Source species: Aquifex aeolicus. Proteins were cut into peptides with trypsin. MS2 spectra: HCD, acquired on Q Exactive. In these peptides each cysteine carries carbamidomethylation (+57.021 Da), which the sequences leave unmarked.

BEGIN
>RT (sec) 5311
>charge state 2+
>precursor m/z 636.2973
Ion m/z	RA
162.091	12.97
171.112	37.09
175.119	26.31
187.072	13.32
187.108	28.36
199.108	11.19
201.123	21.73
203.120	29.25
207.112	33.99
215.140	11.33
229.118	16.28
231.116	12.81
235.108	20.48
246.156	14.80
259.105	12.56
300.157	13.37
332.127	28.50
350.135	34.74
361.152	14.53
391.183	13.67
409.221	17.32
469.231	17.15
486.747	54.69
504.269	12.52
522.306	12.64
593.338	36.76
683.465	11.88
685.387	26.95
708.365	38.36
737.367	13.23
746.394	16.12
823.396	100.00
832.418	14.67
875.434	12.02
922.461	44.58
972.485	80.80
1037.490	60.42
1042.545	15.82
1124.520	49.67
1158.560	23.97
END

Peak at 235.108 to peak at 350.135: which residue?
The difference is 115.027, which corresponds to aspartate (D), residue mass 115.027.

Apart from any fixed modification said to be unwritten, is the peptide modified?
None.

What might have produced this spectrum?
- FSDVDDALYAR, confident, 99%

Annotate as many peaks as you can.
175.119	y1
246.156	y2
409.221	y3
522.306	y4
593.338	y5
708.365	y6
823.396	y7
922.461	y8
1037.490	y9
1124.520	y10
235.108	b2
350.135	b3
332.127	b3-18
207.112	a2
187.072	internal-DA
Probable second peptide in the scan: LGEPEELIEDK, 2+, precursor 636.32. Ions: b2 171.112, b3 300.157, y3 391.183, y4 504.269, y6 746.394, y7 875.434, y8 972.485, y10 1158.560